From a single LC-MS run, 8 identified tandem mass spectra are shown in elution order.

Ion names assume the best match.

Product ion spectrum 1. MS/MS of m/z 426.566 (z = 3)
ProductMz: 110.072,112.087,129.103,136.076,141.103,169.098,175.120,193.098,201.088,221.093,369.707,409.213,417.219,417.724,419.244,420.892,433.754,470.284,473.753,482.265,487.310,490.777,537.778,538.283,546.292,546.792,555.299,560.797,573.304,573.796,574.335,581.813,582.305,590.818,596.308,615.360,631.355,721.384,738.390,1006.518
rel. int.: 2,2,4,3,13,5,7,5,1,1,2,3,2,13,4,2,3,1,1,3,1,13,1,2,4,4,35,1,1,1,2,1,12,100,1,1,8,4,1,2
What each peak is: 175.120 (y1 +R), 419.244 (y3 +PF), 369.707 (y5²⁺ +YR), 433.754 (y6²⁺ +K), 490.777 (y7²⁺ +N), 555.299 (y8²⁺ +E), 590.818 (y9²⁺ +A), 169.098 (b2 +PA), 721.384 (y5-NH3), 482.265 (y7-NH3²⁺), 546.292 (y8-H2O²⁺), 581.813 (y9-H2O²⁺), 582.305 (y9-NH3²⁺), 141.103 (a2), 420.892 (p-NH3³⁺), 201.088 (AE internal), 112.087 (Imm-R-NH3), 136.076 (Imm-Y), 546.792 (y8-H2O²⁺+i)
Suggested sequence: PAENKYRPFR (0.99)
PTMs: none; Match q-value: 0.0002; Observed mass: 1276.676 Da

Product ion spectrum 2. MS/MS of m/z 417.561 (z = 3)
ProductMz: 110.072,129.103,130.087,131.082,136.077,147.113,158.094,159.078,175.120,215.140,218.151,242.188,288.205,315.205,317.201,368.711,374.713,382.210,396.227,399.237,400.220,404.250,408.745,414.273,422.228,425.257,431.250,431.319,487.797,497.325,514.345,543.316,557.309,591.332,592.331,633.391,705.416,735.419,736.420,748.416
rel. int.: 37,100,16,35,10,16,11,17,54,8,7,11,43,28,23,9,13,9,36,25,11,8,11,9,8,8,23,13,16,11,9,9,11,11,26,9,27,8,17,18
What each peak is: 175.120 (y1 +R), 633.391 (y5), 317.201 (y5²⁺), 748.416 (y6 +D), 374.713 (y6²⁺), 431.250 (y7²⁺ +I), 487.797 (y8²⁺ +L), 158.094 (y1-NH3), 543.316 (y9-H2O²⁺), 396.227 (p-CH4SO³⁺)
Suggested sequence: M[Oxidation]ELIDAMKKR (0.99)
PTMs: oxidation on M1; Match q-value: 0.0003; Observed mass: 1249.661 Da

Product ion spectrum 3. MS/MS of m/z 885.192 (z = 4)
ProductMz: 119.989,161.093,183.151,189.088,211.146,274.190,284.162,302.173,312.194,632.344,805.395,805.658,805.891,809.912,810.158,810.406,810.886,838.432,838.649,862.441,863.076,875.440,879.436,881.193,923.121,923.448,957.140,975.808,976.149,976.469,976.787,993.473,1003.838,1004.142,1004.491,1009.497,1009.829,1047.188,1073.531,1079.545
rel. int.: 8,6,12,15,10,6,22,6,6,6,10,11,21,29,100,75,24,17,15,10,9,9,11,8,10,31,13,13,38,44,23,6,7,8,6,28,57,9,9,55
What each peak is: 274.190 (y2 +VR), 632.344 (y6), 862.441 (y8 +TE), 993.473 (y9 +M), 923.121 (y26³⁺), 975.808 (y28³⁺ +GT), 1009.497 (y29³⁺ +T), 1047.188 (y30³⁺ +L), 1079.545 (y31³⁺ +P), 189.088 (b2 +TS), 302.173 (b3 +L), 976.469 (y9-NH3), 923.448 (y18-H2O²⁺), 284.162 (b3-H2O), 161.093 (a2), 312.194 (PLT internal), 976.149 (y28³⁺+i), 1009.829 (y29³⁺+i)
Suggested sequence: TSLPLTGTPYSRGQKSEAGGQNEGKMTEAGTEVR (0.90)
PTMs: none; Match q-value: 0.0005; Observed mass: 3536.739 Da

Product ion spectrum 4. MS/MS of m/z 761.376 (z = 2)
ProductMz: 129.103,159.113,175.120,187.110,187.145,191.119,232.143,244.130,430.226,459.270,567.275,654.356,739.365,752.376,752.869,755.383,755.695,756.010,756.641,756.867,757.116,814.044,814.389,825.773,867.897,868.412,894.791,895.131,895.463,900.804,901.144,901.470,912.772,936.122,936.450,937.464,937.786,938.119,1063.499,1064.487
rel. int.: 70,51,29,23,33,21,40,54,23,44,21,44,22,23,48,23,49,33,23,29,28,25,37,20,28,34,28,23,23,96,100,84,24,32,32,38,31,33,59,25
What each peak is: 175.120 (y1 +R), 459.270 (y4 +VAN), 901.470 (y8), 1063.499 (b9), 752.376 (p-H2O²⁺), 752.869 (p-NH3²⁺)
Suggested sequence: TRYAEVMPDVANR (0.90)
PTMs: none; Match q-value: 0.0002; Observed mass: 1520.737 Da

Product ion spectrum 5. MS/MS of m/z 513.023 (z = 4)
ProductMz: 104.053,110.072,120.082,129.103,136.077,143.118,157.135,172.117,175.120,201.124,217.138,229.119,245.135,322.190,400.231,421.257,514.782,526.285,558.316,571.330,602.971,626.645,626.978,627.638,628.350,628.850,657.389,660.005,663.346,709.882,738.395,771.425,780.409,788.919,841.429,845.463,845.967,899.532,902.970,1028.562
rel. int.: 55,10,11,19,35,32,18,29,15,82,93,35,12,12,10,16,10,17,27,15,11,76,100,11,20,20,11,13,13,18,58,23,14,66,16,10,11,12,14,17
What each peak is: 175.120 (y1 +R), 322.190 (y2 +F), 421.257 (y3 +V), 558.316 (y4 +H), 657.389 (y5 +V), 771.425 (y6 +N), 899.532 (y7 +K), 1028.562 (y8 +E), 514.782 (y8²⁺), 571.330 (y9²⁺ +L), 628.350 (y10²⁺ +N), 709.882 (y11²⁺ +Y), 738.395 (y12²⁺ +G), 788.919 (y13²⁺ +T), 526.285 (y13³⁺), 845.463 (y14²⁺ +L), 902.970 (y15²⁺ +D), 245.135 (b2 +ML), 780.409 (y13-NH3²⁺), 217.138 (a2), 201.124 (LD-CO internal), 229.119 (LD internal), 104.053 (Imm-M), 110.072 (Imm-H), 120.082 (Imm-F), 136.077 (Imm-Y), 628.850 (y10²⁺+i), 845.967 (y14²⁺+i)
Suggested sequence: MLDLTGYNLEKNVHVFR (0.99)
PTMs: none; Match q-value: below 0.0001; Observed mass: 2048.063 Da

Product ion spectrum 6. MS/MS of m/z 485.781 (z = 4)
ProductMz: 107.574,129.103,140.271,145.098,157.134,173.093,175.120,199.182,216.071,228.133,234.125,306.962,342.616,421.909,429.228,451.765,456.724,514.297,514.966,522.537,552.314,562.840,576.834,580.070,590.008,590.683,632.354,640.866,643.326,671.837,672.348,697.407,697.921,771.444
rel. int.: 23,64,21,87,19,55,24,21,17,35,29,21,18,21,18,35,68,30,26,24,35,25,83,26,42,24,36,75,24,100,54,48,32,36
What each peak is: 175.120 (y1 +R), 451.765 (y9²⁺), 576.834 (y11²⁺ +HL), 640.866 (y12²⁺ +Q), 697.407 (y13²⁺ +L), 514.297 (y14³⁺ +F), 552.314 (y15³⁺ +N), 590.008 (y16³⁺ +L), 173.093 (b2 +TA), 632.354 (y12-NH3²⁺), 145.098 (a2), 228.133 (LN internal)
Suggested sequence: TALNFLQHLSGIATAARR (0.90)
PTMs: none; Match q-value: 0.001; Observed mass: 1939.095 Da

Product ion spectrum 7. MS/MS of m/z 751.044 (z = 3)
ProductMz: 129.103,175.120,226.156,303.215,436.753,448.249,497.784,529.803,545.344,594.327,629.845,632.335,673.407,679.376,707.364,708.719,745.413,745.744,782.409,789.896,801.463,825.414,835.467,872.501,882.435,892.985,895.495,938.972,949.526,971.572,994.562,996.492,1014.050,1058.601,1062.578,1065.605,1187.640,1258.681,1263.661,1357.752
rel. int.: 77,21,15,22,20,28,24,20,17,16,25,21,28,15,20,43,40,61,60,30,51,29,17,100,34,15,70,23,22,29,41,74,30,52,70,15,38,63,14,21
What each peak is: 175.120 (y1 +R), 632.335 (y6), 789.896 (y15²⁺), 825.414 (y16²⁺ +A), 882.435 (y17²⁺ +N), 938.972 (y18²⁺ +L), 996.492 (y19²⁺ +D), 707.364 (y20³⁺ +K)
Suggested sequence: MKDLNAASVEAAMRMVEGTAR (0.90)
PTMs: none; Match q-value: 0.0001; Observed mass: 2250.110 Da

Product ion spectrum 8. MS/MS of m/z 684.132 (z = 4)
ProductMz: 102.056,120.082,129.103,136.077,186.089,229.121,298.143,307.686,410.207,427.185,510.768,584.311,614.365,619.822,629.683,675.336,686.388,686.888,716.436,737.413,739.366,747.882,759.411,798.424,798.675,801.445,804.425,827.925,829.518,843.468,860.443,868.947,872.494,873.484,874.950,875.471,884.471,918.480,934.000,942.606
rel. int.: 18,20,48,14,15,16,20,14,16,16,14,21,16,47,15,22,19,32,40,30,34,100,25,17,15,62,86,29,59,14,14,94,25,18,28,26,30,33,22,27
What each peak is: 614.365 (y6), 307.686 (y6²⁺), 686.888 (y13²⁺), 737.413 (y14²⁺ +T), 801.445 (y16²⁺ +GA), 874.950 (y17²⁺ +M[Oxidation]), 759.411 (b6), 872.494 (b7 +I), 843.468 (y8-NH3), 102.056 (Imm-E), 120.082 (Imm-F), 136.077 (Imm-Y)
Suggested sequence: KYQPEIILM[Oxidation]GATAIGRDVFPAVATR (0.90)
PTMs: oxidation on M9; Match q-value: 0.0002; Observed mass: 2732.499 Da

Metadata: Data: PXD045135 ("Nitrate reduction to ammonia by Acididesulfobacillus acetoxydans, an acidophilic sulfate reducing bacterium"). The sample was obtained from Acididesulfobacillus acetoxydans. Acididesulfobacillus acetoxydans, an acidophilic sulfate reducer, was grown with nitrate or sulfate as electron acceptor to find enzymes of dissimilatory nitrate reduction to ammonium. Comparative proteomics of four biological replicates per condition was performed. Conditions of this sample: strain: DSM 29876; material: cells; medium: anoxic basal medium with glycerol and yeast extract; time: mid-exponential phase; treatment: sulfate as electron acceptor (20 mM sulfate). Cleaved with trypsin. Spectra from Orbitrap Exploris 480, fragmentation method HCD.